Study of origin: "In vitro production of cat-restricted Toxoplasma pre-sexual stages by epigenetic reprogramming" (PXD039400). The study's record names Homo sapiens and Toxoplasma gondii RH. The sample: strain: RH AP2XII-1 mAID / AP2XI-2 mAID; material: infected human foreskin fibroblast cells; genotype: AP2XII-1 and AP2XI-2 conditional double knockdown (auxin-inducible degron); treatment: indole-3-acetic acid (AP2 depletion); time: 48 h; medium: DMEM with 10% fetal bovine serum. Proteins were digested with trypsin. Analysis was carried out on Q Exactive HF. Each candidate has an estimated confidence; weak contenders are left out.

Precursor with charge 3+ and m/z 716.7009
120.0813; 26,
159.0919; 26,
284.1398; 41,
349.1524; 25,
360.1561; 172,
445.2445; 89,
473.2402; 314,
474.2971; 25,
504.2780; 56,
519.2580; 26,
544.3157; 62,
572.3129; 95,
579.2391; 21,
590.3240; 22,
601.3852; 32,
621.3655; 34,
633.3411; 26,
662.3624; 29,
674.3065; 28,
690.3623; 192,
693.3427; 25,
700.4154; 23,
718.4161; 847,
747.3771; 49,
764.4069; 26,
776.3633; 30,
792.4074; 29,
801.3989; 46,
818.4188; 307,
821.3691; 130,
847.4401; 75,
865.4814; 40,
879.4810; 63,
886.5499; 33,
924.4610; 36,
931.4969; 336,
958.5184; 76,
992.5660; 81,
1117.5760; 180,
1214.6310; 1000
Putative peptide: IETEYNALPWLQWTVER - very likely, 90%
Precursor mass error: +5.6 ppm
Matched intensity: 49%
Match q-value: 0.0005
Species: Toxoplasma gondii
Neutral mass: 2147.081 Da
Residues the ladder does not order: I1-A7, T14-R17
Ion assignments: immonium W 159.0919, int PW 284.1398, int YNA 349.1524, y4 504.2780, y5 690.3623, y6-NH3 801.3989, y6 818.4188, b7 821.3691, y7 931.4969, y8 1117.5760, y9 1214.6310